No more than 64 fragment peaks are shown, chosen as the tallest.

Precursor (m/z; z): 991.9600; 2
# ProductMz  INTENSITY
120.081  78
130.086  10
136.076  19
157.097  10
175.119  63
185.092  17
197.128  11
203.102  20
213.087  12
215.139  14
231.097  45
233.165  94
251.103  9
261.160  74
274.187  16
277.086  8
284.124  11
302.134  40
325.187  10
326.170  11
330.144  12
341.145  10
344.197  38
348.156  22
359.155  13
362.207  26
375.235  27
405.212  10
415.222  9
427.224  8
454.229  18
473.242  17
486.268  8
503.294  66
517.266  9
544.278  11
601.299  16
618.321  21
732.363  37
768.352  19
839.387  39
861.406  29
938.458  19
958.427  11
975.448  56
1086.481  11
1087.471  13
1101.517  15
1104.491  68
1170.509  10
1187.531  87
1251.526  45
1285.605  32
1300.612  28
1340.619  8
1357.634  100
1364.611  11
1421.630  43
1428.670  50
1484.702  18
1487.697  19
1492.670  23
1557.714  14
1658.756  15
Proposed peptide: FLTEAGLM(+15.99)ENENDQTVR
Conf.: 0.99
Not ruled out: none
Mods: oxidation on M8 | Calculated monoisotopic mass: 1981.9051 Da | Precursor mass error: +0.2 ppm | Cleavages seen: 15 of 16 | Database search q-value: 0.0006 | Observed mass: 1981.905 Da | Order not shown by the fragments: F1-L2
Peaks accounted for:
imm. F 120.081
y1 175.119
internal LT-H2O 197.128
internal TE-CO 203.102
internal TE-H2O 213.087
internal LT 215.139
internal TE 231.097
a2 233.165
b2 261.160
y2 274.187
internal M(+15.99)E 277.086
internal TEA-H2O 284.124
internal TEA 302.134
b3-H2O 344.197
internal TEAG 359.155
b3 362.207
y3 375.235
internal LTEA 415.222
b4-H2O 473.242
y4-NH3 486.268
y4 503.294
b5-H2O 544.278
b6-H2O 601.299
y5 618.321
y6 732.363
y7 861.406
y8-NH3 958.427
y8 975.448
y9-H2O 1086.481
y9-NH3 1087.471
y9 1104.491
y10-CH4SO 1187.531
y10 1251.526
y11-CH4SO 1300.612
y12-CH4SO 1357.634
y11 1364.611
y12 1421.630
y13-CH4SO 1428.670
y13 1492.670
y14-CH4SO 1557.714
y15-CH4SO 1658.756

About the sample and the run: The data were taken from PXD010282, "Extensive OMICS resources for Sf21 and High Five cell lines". The study covers Spodoptera frugiperda and Trichoplusia ni. Sample details: strain: Sf21; material: cells; extract: tryptic peptides, high pH reversed-phase prefractionated; method: MaxQuant Andromeda peak list, HCD FTMS. Peptides were produced with trypsin as the protease. Fragment peaks have been charge-reduced to 1+ wherever their charge could be determined.